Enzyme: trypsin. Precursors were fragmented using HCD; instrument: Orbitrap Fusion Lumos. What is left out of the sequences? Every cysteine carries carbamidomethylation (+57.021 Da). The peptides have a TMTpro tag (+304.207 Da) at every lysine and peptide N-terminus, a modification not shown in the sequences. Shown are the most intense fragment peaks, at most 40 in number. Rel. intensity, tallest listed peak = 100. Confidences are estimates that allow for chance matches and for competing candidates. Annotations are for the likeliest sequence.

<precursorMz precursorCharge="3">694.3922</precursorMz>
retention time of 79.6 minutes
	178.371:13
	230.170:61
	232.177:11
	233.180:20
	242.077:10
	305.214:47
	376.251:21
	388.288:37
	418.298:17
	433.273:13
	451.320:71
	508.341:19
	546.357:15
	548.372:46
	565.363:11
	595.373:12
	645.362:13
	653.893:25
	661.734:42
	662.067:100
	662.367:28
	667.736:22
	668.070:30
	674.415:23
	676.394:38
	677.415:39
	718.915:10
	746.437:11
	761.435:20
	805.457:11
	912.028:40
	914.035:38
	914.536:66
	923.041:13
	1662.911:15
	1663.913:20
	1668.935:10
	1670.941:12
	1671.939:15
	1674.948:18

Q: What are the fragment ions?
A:
mz,ion
451.32,y1
677.42,y3
376.25,b1
433.27,b2
546.36,b3
674.42,b4
805.46,b5
746.44,y4-H3PO4
653.89,b7-H3PO4++
661.73,precursor-H3PO4+++
305.21,tag ion

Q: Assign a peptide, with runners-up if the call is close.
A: AGLQMKS(+79.97)PEK
How sure: 99%

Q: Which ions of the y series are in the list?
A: y1 and y3.

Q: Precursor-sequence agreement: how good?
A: Calculation gives m/z 694.3931, hence an error of -1.2 ppm.

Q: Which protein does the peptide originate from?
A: Pygopus 2 (Pygo2, Q80V76), residues 34 to 43.

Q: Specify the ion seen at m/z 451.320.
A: m/z 451.320 corresponds to y1, i.e. the last residue (K), charge 1+.